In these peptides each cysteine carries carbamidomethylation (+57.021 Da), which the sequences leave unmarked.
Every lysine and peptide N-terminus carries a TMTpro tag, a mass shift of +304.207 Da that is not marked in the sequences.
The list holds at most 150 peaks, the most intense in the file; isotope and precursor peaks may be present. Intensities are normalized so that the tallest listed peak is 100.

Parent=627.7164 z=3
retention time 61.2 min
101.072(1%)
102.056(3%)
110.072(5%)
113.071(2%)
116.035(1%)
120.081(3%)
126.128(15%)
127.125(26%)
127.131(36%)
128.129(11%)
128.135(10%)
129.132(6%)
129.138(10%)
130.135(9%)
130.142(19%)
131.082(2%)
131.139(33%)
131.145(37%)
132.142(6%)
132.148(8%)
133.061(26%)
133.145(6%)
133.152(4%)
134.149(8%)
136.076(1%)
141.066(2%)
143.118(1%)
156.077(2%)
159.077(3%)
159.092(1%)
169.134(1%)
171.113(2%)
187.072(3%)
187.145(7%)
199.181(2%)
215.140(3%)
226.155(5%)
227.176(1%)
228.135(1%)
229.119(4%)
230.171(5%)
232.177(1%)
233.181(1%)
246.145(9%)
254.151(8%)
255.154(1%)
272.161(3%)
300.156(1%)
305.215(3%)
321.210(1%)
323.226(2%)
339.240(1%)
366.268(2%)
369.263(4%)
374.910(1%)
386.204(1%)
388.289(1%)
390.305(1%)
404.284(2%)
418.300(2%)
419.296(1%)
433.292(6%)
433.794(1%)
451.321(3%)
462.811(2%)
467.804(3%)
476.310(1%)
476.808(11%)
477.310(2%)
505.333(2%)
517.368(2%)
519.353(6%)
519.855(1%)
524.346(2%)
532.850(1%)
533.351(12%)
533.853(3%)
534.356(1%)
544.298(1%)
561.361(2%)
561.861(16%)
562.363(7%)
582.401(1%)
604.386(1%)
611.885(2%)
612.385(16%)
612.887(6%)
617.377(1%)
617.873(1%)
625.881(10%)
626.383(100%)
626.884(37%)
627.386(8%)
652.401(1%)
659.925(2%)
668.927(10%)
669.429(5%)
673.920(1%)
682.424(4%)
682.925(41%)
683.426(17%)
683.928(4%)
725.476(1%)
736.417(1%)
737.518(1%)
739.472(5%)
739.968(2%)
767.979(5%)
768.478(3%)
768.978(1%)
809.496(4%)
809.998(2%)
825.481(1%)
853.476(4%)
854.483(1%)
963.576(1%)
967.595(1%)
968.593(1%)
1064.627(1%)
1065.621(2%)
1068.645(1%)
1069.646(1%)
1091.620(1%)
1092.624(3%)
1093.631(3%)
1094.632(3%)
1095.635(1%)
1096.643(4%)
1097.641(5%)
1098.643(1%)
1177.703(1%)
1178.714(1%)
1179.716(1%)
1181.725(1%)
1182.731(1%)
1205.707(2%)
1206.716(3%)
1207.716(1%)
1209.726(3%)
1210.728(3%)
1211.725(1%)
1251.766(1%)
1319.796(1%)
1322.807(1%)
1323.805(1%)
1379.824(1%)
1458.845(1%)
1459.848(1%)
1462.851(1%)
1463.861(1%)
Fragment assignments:
m/z 246.15: y2 +LN
m/z 737.52: b1 +K
m/z 369.26: b1++
m/z 433.29: b2++ +Q
m/z 476.81: b3++ +S
m/z 533.35: b4++ +L
m/z 561.86: b5++ +G
m/z 1251.77: b6 +E
m/z 682.93: b7++ +L
m/z 739.47: b8++ +I
m/z 767.98: b9++ +G
m/z 116.04: y1-NH3
m/z 228.14: y2-H2O
m/z 229.12: y2-NH3
m/z 386.20: y4-H2O
m/z 467.80: b3-H2O++
m/z 524.35: b4-H2O++
m/z 617.38: b6-H2O++
m/z 617.87: b6-NH3++
m/z 673.92: b7-H2O++
m/z 809.50: b10-H2O++
m/z 254.15: internal IGT-H2O
m/z 272.16: internal IGT
m/z 300.16: internal LGE
m/z 101.07: immonium Q
m/z 102.06: immonium E
m/z 305.22: whole tag
m/z 126.13: tag reporter
m/z 127.13: tag reporter
m/z 127.13: tag reporter
m/z 128.13: tag reporter
m/z 128.14: tag reporter
m/z 129.13: tag reporter
m/z 129.14: tag reporter
m/z 130.14: tag reporter
m/z 130.14: tag reporter
m/z 131.14: tag reporter
m/z 131.15: tag reporter
m/z 132.14: tag reporter
m/z 132.15: tag reporter
m/z 133.15: tag reporter
m/z 133.15: tag reporter
m/z 134.15: tag reporter
m/z 255.15: internal IGT-H2O M+1
m/z 433.79: b2++ M+1
m/z 477.31: b3++ M+1
m/z 533.85: b4++ M+1
m/z 534.36: b4++ M+2
m/z 562.36: b5++ M+1
m/z 683.43: b7++ M+1
m/z 683.93: b7++ M+2
m/z 739.97: b8++ M+1
m/z 768.48: b9++ M+1
m/z 768.98: b9++ M+2
m/z 810.00: b10-H2O++ M+1
Ranking:
* KQSLGELIGTLN 0.99
Modified residues: only the fixed ones
Molecular formula: C71[13C]14H147N17[15N]4O25
Error: +2.4 ppm
Explained intensity: 54%
Bond coverage: 10 of 11
Source protein: Triosephosphate isomerase (TPI1, P60174)
Taxon: Homo sapiens
Measured neutral mass: 1880.127 Da
Order taken from the database: L11-N12

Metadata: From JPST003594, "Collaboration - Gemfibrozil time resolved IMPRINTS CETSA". Sample origin: Homo sapiens. Conditions of this sample: strain: PC3; fraction: 18. The peptides come from proteins digested with trypsin. Peptides were fragmented with HCD and the spectra were recorded on Q Exactive.